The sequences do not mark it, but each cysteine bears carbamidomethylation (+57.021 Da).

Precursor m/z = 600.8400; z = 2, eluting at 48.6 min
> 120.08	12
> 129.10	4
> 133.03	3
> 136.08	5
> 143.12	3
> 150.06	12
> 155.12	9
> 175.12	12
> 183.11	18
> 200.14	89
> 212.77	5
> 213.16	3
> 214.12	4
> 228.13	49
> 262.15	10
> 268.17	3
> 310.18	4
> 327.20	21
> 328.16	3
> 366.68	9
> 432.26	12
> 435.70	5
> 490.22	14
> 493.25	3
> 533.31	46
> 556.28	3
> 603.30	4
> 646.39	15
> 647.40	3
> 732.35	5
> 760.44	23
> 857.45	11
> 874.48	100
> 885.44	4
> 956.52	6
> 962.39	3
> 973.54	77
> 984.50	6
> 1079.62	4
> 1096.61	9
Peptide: NLVNNITGISR, probability 99%
Formula: C50H89N17O17
Monoisotopic mass: 1199.6622 Da
Matched intensity: 77%
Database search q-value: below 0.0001
Taxon: Brucella abortus
Neutral mass: 1199.665 Da
Peak labels: 175.12 -> y1, 200.14 -> a2, 213.16 -> internal-LV, 214.12 -> internal-VN, 228.13 -> b2, 262.15 -> y2, 310.18 -> b3-NH3, 327.20 -> b3, 328.16 -> internal-VNN, 432.26 -> y4, 533.31 -> y5, 646.39 -> y6, 760.44 -> y7, 857.45 -> y8-NH3, 874.48 -> y8, 956.52 -> y9-NH3, 973.54 -> y9

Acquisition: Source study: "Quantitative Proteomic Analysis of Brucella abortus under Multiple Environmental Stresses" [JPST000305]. The sample originates from Brucella abortus. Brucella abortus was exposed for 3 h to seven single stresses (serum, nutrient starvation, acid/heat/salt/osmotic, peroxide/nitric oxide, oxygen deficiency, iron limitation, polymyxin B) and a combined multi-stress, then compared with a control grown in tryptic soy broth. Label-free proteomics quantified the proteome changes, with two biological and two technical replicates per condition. Sample details: strain: 104-M; material: cells. Digestion was done with trypsin. Instrument | Q Exactive.